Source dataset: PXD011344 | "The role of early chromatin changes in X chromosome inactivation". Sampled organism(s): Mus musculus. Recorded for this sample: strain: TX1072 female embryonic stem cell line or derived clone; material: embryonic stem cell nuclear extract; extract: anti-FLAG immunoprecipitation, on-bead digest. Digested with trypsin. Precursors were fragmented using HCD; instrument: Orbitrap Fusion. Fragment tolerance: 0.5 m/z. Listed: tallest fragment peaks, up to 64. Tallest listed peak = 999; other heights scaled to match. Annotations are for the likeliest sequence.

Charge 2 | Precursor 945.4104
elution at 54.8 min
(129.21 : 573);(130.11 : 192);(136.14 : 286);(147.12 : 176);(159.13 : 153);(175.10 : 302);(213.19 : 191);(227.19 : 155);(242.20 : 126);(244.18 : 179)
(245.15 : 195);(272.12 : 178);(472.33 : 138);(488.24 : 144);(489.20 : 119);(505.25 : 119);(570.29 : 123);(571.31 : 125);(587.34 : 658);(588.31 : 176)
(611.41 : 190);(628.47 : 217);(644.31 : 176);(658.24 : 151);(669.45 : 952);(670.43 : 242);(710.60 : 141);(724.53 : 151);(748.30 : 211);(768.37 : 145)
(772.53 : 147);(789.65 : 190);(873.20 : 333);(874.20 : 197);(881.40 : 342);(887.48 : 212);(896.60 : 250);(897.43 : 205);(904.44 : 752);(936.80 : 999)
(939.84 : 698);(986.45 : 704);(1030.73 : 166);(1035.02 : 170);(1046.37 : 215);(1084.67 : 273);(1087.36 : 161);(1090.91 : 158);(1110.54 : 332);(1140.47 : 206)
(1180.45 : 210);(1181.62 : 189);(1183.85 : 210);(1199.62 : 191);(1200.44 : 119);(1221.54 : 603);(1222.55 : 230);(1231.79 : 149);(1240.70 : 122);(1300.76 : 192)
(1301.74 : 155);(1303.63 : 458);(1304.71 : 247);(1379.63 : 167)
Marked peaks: 175.10 y1+ +R | 669.45 y7+ | 986.45 y10+ +AMD | 1303.63 y13+ +AMD | 272.12 b2+ +RD | 472.33 b4+ +AE | 587.34 b5+ +D | 658.24 b6+ +A | 904.44 b8+ +MD | 488.24 b9++ +A | 1221.54 b11+ +MD | 611.41 b11++ | 570.29 b5-NH3+ | 887.48 b8-NH3+ | 129.21 a1+ | 244.18 a2+ | 936.80 parent-H2O++ | 588.31 b5+ isotope | 670.43 y7+ isotope | 1222.55 b11+ isotope | 1304.71 y13+ isotope
Candidate: RDAEDAMDAMDGAVLD(-18.01)GR, likely, 80%
Measured neutral mass: 1888.806 Da